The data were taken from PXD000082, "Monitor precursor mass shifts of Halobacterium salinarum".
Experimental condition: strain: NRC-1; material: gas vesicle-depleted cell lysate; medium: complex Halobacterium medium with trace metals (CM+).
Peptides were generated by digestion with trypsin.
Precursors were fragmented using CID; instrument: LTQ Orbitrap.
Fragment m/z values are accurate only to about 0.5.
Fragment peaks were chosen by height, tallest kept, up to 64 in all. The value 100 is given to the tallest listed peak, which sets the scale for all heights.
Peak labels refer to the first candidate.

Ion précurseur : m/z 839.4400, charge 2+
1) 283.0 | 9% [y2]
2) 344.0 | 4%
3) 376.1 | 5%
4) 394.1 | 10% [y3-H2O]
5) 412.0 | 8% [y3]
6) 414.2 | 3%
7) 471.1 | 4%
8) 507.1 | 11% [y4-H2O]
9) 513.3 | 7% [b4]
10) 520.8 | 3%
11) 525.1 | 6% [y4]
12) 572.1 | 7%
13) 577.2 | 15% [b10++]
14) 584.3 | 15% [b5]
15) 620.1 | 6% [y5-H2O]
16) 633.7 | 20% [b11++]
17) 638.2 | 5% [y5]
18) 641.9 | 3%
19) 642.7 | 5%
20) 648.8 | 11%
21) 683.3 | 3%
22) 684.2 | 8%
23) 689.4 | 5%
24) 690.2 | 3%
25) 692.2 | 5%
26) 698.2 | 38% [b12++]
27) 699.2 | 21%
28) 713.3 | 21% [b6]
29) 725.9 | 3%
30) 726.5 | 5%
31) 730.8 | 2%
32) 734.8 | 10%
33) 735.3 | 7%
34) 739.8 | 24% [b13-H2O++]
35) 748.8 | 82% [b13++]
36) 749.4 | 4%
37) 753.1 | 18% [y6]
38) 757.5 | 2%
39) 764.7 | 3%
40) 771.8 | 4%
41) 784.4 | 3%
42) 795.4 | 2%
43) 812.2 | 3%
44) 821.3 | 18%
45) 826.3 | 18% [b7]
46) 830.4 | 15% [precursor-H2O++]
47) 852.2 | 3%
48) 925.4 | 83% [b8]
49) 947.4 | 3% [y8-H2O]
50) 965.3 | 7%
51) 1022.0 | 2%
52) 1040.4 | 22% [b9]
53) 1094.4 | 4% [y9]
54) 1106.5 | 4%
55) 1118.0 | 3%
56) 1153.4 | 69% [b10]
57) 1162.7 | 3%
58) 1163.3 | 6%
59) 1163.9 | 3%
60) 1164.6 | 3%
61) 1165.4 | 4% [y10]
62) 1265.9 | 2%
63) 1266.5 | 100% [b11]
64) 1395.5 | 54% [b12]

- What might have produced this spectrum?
  RQEVAELVDLLETY (near certain, 99%)